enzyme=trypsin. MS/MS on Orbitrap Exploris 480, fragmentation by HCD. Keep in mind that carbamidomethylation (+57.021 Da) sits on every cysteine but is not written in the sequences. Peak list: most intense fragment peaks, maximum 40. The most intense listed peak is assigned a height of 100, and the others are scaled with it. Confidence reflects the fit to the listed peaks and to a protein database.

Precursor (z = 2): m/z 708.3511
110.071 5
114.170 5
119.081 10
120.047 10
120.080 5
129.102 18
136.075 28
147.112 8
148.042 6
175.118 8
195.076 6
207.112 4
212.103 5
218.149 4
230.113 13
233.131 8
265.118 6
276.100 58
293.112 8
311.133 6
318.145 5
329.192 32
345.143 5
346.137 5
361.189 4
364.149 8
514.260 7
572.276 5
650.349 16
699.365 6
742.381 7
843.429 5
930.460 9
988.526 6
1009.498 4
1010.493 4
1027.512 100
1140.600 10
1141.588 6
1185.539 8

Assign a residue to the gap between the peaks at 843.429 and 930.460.
They sit 87.031 apart, and that matches serine (S) (residue mass 87.032).

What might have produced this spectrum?
GAM[Oxidation]LPSTGLGADGPR (99%)

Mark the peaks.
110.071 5 ?
114.170 5 ?
119.081 10 ?
120.047 10 ?
120.080 5 ?
129.102 18 ?
136.075 28 ?
147.112 8 ?
148.042 6 ?
175.118 8 y_1
195.076 6 ?
207.112 4 ?
212.103 5 b_3-CH4SO
218.149 4 ?
230.113 13 ?
233.131 8 ?
265.118 6 ?
276.100 58 b_3
293.112 8 ?
311.133 6 ?
318.145 5 ?
329.192 32 y_3
345.143 5 ?
346.137 5 ?
361.189 4 ?
364.149 8 ?
514.260 7 y_11++
572.276 5 y_6
650.349 16 ?
699.365 6 ?
742.381 7 y_8
843.429 5 y_9
930.460 9 y_10
988.526 6 ?
1009.498 4 y_11-H2O
1010.493 4 y_11-NH3
1027.512 100 y_11
1140.600 10 y_12
1141.588 6 ?
1185.539 8 ?

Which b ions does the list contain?
b3.

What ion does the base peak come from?
mz=1027.512; ion=y_11; description=the last 11 residues (PSTGLGADGPR), charge 1+

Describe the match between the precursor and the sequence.
theoretical_mz=708.3510; error=+0.1 ppm.

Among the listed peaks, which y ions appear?
y1, y3, y6, y8, y9, y10, y11 and y12.